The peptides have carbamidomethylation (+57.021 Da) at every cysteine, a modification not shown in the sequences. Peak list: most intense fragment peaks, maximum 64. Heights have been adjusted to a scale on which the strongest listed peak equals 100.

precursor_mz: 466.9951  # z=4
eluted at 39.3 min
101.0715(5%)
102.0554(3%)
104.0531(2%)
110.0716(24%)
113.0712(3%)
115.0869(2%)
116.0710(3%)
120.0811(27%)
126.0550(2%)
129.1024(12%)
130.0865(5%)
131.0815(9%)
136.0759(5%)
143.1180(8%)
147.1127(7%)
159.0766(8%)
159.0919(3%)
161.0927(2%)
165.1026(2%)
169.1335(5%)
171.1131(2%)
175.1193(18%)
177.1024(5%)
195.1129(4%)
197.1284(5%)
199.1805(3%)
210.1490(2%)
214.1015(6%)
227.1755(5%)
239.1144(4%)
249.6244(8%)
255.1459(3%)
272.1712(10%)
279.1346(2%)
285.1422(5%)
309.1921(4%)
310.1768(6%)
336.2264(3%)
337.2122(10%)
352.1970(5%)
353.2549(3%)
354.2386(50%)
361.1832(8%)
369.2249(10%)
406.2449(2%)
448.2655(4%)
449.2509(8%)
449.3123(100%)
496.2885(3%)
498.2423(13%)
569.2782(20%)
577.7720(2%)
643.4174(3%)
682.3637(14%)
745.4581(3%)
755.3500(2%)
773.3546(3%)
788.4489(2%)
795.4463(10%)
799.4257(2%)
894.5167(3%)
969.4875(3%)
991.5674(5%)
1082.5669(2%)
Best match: TGFQTHTTPVLLAHGER (firm)
Monoisotopic mass: 1863.9591 Da
Precursor mass error: -4.2 ppm
Protein: 26S proteasome non-ATPase regulatory subunit 2 (PSMD2, Q13200)
Residues: 863-879
Protein's organism: Homo sapiens
Stretches of unproven order: T1-G2, F3-T7, G15-E16
Fragment assignments: 120.08 [imm F], 110.07 [imm H], 569.28 [y5], 175.12 [y1], 682.36 [y6], 498.24 [y4], 795.45 [y7], 131.08 [a2], 361.18 [y3], 159.08 [b2], 249.62 [y4(2+)], 101.07 [imm Q], 285.14 [y5(2+)], 991.57 [y9], 496.29 [y9(2+)], 773.35 [b7], 894.52 [y8], 102.06 [imm E], 755.35 [b7-H2O]

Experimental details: The sample derives from Homo sapiens. Recorded for this sample: material: liver tissue; method: LC-MS/MS, Q Exactive HF. The peptide ions were fragmented by HCD.